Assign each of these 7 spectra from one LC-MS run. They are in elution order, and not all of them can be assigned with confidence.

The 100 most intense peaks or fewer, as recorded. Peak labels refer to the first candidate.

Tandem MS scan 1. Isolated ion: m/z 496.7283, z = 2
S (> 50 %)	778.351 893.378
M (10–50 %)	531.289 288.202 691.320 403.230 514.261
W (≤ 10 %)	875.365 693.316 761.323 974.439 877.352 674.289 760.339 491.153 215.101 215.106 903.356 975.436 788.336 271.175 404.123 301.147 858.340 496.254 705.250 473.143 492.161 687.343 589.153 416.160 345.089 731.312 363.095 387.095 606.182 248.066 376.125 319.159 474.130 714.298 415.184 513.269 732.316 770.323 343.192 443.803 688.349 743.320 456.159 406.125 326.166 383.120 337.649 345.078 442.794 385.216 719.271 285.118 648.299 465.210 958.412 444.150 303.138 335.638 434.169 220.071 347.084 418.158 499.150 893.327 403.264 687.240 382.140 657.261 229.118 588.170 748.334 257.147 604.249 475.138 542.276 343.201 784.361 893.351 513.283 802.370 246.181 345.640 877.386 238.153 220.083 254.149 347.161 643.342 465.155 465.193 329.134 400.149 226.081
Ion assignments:
- b(2), 215.10
- internal DL, 229.12
- y(2)-NH3, 271.18
- y(2), 288.20
- y(5)-NH3++, 337.65
- internal DSC(cam)-H2O, 345.09
- internal DSC(cam), 363.10
- internal SC(cam)Q, 376.13
- y(3)-H2O, 385.22
- y(3), 403.23
- internal C(cam)QD, 404.12
- b(4)-H2O, 444.15
- internal DSC(cam)Q, 491.15
- internal DSC(cam)Q M+1, 492.16
- y(4)-H2O, 513.28
- y(4)-NH3, 514.26
- y(4), 531.29
- y(5)-NH3, 674.29
- b(6)-H2O, 687.24
- y(5), 691.32
- b(6), 705.25
- y(6)-H2O, 760.34
- y(6)-NH3, 761.32
- y(6), 778.35
- y(7)-H2O, 875.37
- y(7), 893.38
Candidate peptides:
- VDSC(cam)QDLR (0.99)
Formula: C38H65N13O16S | Calculated monoisotopic mass: 991.4393 Da | Mass error: +2.8 ppm | Protein: Glutamine synthetase (glnA, A0A0H3C9D7) | Residues: 187-194

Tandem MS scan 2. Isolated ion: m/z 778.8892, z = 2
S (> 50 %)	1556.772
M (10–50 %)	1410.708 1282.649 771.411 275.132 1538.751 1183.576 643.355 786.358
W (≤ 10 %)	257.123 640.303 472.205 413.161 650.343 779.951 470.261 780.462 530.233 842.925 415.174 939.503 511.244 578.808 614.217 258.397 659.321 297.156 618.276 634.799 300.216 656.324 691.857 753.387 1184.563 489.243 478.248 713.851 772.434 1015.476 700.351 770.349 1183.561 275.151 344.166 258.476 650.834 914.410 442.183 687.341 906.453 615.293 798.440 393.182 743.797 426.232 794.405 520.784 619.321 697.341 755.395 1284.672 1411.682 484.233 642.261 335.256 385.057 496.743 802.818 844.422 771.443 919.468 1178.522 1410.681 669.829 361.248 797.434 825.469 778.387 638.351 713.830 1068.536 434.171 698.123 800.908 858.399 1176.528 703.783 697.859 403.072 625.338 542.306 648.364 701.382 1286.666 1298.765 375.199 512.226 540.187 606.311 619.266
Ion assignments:
- y(2)-H2O, 257.12
- y(2), 275.13
- internal GAPA, 297.16
- b(8)-NH3++, 426.23
- b(9)++, 470.26
- y(4)-NH3, 472.21
- b(4), 542.31
- y(5), 618.28
- b(5)-H2O, 625.34
- b(5), 643.36
- b(13)-NH3++, 697.34
- y(13)-NH3++, 713.83
- b(7), 771.41
- y(7), 786.36
- y(9), 914.41
- b(9), 939.50
- y(10), 1015.48
- b(10), 1068.54
- y(11), 1178.52
- b(11), 1183.58
- b(12), 1282.65
- b(13), 1410.71
- prec, 1556.77
Candidate peptides:
- LKHYTGAPAEDVQQ (0.99)
Formula: C68H105N19O23 | Calculated monoisotopic mass: 1555.7631 Da | Mass error: +0.5 ppm | Protein: AMP nucleosidase (amn, A0A0H3C461) | Residues: 186-199

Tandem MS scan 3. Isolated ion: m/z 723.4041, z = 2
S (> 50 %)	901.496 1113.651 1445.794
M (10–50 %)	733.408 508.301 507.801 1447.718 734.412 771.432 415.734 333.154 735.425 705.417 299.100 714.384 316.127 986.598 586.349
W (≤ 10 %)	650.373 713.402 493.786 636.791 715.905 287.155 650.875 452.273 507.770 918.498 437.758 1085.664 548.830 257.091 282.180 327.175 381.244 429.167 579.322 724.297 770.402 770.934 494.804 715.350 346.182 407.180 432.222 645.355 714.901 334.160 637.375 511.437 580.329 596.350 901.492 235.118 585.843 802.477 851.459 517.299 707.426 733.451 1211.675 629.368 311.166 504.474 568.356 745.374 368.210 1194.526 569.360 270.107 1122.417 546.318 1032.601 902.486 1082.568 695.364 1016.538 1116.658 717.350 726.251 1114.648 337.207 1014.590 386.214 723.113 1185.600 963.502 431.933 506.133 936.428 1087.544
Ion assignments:
- internal PAI, 282.18
- y(2)-NH3, 316.13
- y(2), 333.15
- y(2) M+1, 334.16
- b(4), 386.21
- b(8)++, 415.73
- y(3), 432.22
- b(10)++, 507.80
- b(10)++ M+1, 508.30
- a(6), 568.36
- b(6)-NH3, 579.32
- b(6), 596.35
- b(12)++, 650.37
- b(12)++ M+1, 650.88
- a(7), 705.42
- y(6), 713.40
- b(7), 733.41
- b(7) M+1, 734.41
- b(9), 901.50
- b(10), 1014.59
- b(11), 1113.65
- b(11) M+1, 1114.65
- prec, 1445.79
Candidate peptides:
- ATGRPIHPAIVWQ (0.99)
Formula: C67H104N20O16 | Calculated monoisotopic mass: 1444.7939 Da | Mass error: -0.2 ppm | Protein: Glycerol kinase (glpK, A0A0H3C917) | Residues: 91-103

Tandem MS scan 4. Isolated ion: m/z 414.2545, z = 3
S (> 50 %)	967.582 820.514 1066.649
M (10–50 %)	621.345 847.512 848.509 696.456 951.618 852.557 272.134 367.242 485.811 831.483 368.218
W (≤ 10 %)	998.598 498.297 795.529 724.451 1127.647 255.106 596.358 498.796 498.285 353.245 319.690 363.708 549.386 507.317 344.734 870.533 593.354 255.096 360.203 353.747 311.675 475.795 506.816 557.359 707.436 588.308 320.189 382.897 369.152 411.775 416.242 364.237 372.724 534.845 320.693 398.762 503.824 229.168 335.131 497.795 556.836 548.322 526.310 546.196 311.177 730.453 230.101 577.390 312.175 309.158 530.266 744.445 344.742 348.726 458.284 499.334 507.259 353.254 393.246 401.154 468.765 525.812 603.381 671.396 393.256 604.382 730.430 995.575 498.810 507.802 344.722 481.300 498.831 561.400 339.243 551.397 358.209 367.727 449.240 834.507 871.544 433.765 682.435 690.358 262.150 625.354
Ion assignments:
- b(2)-NH3, 255.11
- b(2), 272.13
- b(5)-NH3++, 311.18
- b(5)++, 319.69
- b(5)++ M+1, 320.19
- b(6)++, 368.22
- y(3), 393.25
- b(7)-NH3++, 416.24
- b(8)++, 498.30
- b(8)++ M+1, 498.80
- y(5), 603.38
- b(5)-NH3, 621.35
- b(7)-NH3, 831.48
- a(8), 967.58
- b(8), 995.58
Candidate peptides:
- DRPIRPLFVK (0.95)
Formula: C58H97N17O13 | Calculated monoisotopic mass: 1239.7452 Da | Mass error: -2.8 ppm | Protein: Polyribonucleotide nucleotidyltransferase (pnp, B8GWZ0) | Residues: 96-105

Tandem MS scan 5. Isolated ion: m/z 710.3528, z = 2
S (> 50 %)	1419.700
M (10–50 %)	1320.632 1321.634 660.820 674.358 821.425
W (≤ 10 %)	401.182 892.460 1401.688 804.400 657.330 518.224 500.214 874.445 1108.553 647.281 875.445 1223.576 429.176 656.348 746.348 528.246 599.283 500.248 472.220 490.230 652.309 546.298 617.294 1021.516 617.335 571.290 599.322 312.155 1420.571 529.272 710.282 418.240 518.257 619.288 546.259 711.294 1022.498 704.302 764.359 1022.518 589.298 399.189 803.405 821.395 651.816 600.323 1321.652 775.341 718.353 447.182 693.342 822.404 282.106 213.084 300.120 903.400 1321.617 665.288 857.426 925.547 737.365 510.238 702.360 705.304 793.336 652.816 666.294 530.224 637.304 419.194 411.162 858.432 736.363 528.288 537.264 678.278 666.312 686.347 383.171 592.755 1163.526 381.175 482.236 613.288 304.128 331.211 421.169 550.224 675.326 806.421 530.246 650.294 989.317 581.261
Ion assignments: -
Candidate peptides: unknown

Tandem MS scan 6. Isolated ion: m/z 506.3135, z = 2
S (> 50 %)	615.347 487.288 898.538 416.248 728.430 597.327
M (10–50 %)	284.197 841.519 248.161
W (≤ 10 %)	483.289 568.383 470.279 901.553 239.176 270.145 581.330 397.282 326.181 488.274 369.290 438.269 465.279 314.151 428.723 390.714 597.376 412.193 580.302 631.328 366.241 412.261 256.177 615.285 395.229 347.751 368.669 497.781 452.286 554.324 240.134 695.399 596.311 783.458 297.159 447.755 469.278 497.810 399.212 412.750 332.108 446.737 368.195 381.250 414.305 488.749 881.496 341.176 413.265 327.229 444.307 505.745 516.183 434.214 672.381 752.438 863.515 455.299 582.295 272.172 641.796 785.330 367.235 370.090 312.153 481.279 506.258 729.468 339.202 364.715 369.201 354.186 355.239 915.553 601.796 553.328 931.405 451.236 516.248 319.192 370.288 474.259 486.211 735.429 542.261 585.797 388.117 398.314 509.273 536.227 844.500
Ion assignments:
- internal APA, 240.13
- y(2), 248.16
- internal PAT, 270.15
- b(3), 284.20
- internal QAP, 297.16
- y(7)++, 364.72
- internal QAPA, 368.20
- b(4), 397.28
- y(8)-NH3++, 412.75
- y(4), 416.25
- y(5)-H2O, 469.28
- y(5), 487.29
- y(6), 615.35
- y(7), 728.43
- y(8), 841.52
- y(9), 898.54
Candidate peptides:
- IGLIQAPATK (0.99)
Formula: C46H82N12O13 | Calculated monoisotopic mass: 1010.6124 Da | Mass error: +0.0 ppm | Protein: Large ribosomal subunit protein uL10 (rplJ, B8GZW1) | Residues: 138-147

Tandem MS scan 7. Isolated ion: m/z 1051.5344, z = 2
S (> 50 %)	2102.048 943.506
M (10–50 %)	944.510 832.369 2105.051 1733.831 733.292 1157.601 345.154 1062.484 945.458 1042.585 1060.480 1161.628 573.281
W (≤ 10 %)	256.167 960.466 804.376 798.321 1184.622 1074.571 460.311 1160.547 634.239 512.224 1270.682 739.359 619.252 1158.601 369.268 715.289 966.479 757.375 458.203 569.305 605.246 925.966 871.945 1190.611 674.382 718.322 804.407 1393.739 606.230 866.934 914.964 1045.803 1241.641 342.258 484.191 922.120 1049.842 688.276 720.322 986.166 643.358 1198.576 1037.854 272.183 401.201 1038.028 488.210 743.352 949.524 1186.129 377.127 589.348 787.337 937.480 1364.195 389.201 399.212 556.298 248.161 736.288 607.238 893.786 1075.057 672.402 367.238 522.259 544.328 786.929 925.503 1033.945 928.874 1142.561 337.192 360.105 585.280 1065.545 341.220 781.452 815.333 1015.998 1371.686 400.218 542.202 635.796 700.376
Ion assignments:
- y(2), 248.16
- internal QVL, 341.22
- b(3), 345.15
- internal NMM, 377.13
- y(4), 460.31
- y(5), 589.35
- b(5), 605.25
- y(6)-NH3, 700.38
- b(6)-H2O, 715.29
- b(6), 733.29
- a(7), 804.38
- b(7)-NH3, 815.33
- b(7), 832.37
- y(8)-H2O, 925.50
- y(8), 943.51
- y(8) M+1, 944.51
- b(8), 945.46
- y(9), 1042.59
- b(9), 1060.48
- y(10), 1157.60
- y(10) M+1, 1158.60
- y(11), 1270.68
- prec, 2102.05
Candidate peptides:
- VNMMEQVLDVPQ(deam)QEVITK (0.55)
- VNMMEQVLDVPQQ(deam)EVITK (0.40)
Protein: Protein QmcA (CCNA_03485, A0A0H3CDE5) | Residues: 60-77

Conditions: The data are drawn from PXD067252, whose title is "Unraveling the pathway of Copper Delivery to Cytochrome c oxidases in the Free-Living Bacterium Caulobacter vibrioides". Species: Caulobacter vibrioides NA1000. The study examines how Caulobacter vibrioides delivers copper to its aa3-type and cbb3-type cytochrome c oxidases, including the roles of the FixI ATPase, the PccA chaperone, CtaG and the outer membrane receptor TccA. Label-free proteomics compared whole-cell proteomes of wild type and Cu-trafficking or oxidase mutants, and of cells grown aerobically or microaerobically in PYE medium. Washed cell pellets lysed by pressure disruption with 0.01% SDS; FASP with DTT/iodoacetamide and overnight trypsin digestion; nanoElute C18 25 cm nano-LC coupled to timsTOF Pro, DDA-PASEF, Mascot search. The digest was prepared with trypsin. Measurements were performed with timsTOF Pro as the instrument.